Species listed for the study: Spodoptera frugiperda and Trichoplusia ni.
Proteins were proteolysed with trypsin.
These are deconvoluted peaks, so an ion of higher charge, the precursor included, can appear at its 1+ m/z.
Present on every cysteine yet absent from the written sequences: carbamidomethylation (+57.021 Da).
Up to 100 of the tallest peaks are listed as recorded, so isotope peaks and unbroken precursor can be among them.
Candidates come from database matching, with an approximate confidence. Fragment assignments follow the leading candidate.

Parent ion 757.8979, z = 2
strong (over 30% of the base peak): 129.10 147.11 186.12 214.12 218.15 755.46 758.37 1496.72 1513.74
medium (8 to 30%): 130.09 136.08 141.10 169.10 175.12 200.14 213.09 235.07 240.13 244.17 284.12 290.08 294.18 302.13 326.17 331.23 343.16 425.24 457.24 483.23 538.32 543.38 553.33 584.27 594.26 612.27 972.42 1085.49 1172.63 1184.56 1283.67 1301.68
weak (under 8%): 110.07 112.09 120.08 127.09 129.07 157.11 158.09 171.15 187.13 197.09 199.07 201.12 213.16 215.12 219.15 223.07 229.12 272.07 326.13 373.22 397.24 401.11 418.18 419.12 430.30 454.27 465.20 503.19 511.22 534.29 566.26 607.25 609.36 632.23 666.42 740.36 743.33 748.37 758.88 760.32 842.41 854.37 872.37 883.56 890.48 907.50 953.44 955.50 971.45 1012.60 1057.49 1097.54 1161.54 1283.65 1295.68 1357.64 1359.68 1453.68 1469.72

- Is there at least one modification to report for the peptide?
  The answer is no.

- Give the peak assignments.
  129.10 -> y1-H2O, 130.09 -> y1-NH3, 147.11 -> y1, 186.12 -> a2, 187.13 -> a2 13C, 197.09 -> b2-NH3, 200.14 -> y2-H2O, 201.12 -> y2-NH3, 213.09 -> internal PD, 213.16 -> internal IV, 214.12 -> b2, 215.12 -> b2 13C, 218.15 -> y2, 219.15 -> y2 13C, 229.12 -> internal VE, 272.07 -> internal EC-H2O, 290.08 -> internal EC, 326.13 -> b3-NH3, 326.17 -> internal PDI, 331.23 -> y3, 343.16 -> b3, 401.11 -> internal ECE-H2O, 418.18 -> internal CEK, 419.12 -> internal ECE, 425.24 -> internal PDIV, 430.30 -> y4, 454.27 -> internal KPDI, 503.19 -> b4, 538.32 -> internal PDIVI, 543.38 -> y5, 584.27 -> b10-NH3++, 609.36 -> internal PDIVIA, 632.23 -> b5, 755.46 -> y7, 760.32 -> b6, 883.56 -> y8, 972.42 -> b8, 1012.60 -> y9, 1057.49 -> a9, 1085.49 -> b9, 1172.63 -> y10, 1184.56 -> b10, 1283.67 -> y11-H2O, 1301.68 -> y11

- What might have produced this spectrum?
  - NVECEKPDIVIAK (0.99)

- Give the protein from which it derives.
  SFRICE_001145 (SFRICE_001145, A0A2H1WYE5, Spodoptera frugiperda), residues 30 to 42; it is shared, with other genes numbering 1.

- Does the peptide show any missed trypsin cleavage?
  No, none.

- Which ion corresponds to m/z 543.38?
  m/z 543.38 is identified as y5, representing the last 5 residues (IVIAK), charge 1+.

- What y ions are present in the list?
  y1, y2, y3, y4, y5, y7, y8, y9, y10 and y11.